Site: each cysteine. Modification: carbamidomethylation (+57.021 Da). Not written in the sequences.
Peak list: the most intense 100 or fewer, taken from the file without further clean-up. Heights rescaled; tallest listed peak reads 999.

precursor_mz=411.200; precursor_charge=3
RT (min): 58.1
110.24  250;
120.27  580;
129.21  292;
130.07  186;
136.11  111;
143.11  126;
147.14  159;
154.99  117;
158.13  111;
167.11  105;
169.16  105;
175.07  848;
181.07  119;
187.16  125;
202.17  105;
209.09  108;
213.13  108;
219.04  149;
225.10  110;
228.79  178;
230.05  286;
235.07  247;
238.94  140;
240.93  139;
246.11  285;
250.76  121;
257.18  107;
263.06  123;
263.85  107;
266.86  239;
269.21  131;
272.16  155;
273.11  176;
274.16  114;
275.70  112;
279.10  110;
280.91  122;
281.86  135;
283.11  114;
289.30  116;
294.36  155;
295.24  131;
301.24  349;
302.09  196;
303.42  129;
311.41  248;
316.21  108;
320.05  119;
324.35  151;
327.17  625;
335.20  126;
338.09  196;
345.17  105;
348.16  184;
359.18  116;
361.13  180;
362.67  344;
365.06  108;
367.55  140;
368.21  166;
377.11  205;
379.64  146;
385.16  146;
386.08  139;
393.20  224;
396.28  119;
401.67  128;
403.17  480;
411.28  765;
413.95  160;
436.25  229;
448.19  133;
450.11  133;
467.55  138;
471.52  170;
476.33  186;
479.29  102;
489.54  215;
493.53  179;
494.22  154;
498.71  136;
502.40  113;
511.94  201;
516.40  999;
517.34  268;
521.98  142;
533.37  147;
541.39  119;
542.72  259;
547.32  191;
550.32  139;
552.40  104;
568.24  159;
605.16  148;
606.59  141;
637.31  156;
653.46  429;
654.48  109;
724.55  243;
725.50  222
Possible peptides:
1) MNDFAHLLDR (0.99)
Chemical formula: C53H82N16O16S; Calculated monoisotopic mass: 1230.5815 Da; Share of listed intensity explained: 30%; Bond coverage: 7 of 9; From protein: DNA ligase (ATP) (KEC54_17855, A0AAX3WBU9); Residues: 1-10; Taxon: Methylorubrum extorquens; Order not shown by the fragments: M1-N2, L8-D9
Ions assigned: 110.24: Imm-H, 120.27: Imm-F, 175.07: y1, 246.11: b2, 327.17: y5++, 361.13: b3, 362.67: y6++, 403.17: y3, 436.25: y7++, 516.40: y4, 517.34: y4 M+1, 653.46: y5, 654.48: y5 M+1, 724.55: y6

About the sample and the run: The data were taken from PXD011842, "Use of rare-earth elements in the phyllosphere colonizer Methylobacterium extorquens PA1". Sample from Methylorubrum extorquens PA1. Conditions of this sample: strain: PA1; material: bacterial cells. Enzymatic digestion was performed using trypsin. How were the spectra acquired? On Orbitrap Fusion, using HCD. Fragments were measured at unit resolution, so match them within 0.5 m/z.